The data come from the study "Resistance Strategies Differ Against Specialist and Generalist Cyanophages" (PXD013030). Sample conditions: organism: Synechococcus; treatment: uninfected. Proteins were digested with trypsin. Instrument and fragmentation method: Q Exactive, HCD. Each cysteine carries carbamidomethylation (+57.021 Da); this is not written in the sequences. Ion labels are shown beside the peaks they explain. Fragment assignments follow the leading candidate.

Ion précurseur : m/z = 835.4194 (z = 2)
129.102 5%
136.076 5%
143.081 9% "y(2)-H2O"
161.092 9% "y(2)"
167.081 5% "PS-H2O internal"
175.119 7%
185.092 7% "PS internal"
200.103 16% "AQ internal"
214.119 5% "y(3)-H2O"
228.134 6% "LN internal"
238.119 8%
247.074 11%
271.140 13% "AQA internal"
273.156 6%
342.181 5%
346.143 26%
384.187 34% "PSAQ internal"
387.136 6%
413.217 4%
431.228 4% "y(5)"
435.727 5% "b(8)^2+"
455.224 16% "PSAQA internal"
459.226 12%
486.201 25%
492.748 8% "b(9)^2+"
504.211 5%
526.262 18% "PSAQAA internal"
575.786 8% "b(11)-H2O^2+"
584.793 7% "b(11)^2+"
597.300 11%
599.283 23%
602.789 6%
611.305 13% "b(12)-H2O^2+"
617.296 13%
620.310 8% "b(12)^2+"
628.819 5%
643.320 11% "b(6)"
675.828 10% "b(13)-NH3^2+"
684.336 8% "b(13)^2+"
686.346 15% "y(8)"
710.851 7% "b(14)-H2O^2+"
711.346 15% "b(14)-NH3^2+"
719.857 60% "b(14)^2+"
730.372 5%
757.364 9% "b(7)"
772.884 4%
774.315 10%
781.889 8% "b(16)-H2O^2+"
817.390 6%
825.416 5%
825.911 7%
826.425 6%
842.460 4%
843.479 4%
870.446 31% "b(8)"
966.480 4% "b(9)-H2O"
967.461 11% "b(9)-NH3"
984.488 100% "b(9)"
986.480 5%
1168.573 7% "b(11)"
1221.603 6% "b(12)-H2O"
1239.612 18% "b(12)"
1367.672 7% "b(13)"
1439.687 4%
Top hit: HGFSTLNLNPSAQAAAA, very strong
Mods: none
Calculated mass: 1668.8220 Da
Intensity explained: 68%
Bond coverage: 9 of 16
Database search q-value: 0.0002
Measured neutral mass: 1668.824 Da
Order not fixed by the main ion series: H1-L6, P10-S11